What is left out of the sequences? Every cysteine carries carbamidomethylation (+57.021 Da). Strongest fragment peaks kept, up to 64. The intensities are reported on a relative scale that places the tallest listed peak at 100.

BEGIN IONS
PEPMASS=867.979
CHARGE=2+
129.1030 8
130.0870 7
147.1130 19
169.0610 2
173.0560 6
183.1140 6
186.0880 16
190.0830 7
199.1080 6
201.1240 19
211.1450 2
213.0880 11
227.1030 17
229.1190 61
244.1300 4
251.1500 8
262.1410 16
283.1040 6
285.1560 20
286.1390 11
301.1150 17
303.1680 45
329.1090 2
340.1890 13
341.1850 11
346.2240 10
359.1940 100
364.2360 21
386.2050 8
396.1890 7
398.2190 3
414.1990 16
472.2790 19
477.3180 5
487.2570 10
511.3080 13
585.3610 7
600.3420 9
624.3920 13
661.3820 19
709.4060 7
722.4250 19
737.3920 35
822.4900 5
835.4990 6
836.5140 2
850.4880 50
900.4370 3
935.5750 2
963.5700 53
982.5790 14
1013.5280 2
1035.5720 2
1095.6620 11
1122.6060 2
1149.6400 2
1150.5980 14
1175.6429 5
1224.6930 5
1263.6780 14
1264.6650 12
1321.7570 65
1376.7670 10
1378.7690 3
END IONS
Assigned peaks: {"y1-H2O": 129.1030, "y1-NH3": 130.0870, "y1": 147.1130, "internal DG": 173.0560, "internal GQ": 186.0880, "internal PE-CO": 199.1080, "a2": 201.1240, "internal IP": 211.1450, "internal PD": 213.0880, "internal PE": 227.1030, "b2": 229.1190, "y2-H2O": 244.1300, "internal IH": 251.1500, "y2": 262.1410, "b3": 286.1390, "internal DGQ": 301.1150, "internal PEL": 340.1890, "y3-H2O": 341.1850, "y3": 359.1940, "internal IHI": 364.2360, "a4": 386.2050, "b4-H2O": 396.1890, "internal FIH": 398.2190, "b4": 414.1990, "y4": 472.2790, "internal IHII": 477.3180, "internal PELF": 487.2570, "internal LFIH": 511.3080, "y5": 585.3610, "internal PELFI": 600.3420, "y11^2+": 661.3820, "y6": 722.4250, "y7": 835.4990, "b8": 900.4370, "y8": 982.5790, "b9": 1013.5280, "y9": 1095.6620, "a10": 1122.6060, "b10": 1150.5980, "y10": 1224.6930, "b11": 1263.6780, "y11": 1321.7570, "b12": 1376.7670}
Best hit: LDGQPELFIHIIPDK (99%)
PTMs: none
Formula: C81H127N19O23
Theoretical neutral mass: 1733.9352 Da
Matched intensity: 69%
Cleavages seen: 13 of 14
Order not shown by the fragments: L1-D2

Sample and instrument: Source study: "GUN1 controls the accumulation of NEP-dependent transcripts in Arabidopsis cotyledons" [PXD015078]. The analysed material came from Arabidopsis thaliana. Sample details: strain: Col-0; genotype: wild type; material: seedlings (cotyledons); treatment: none (no lincomycin); time: 6 days after sowing; extract: soluble protein fraction. The protease used was trypsin. Note that the instrument was Q Exactive.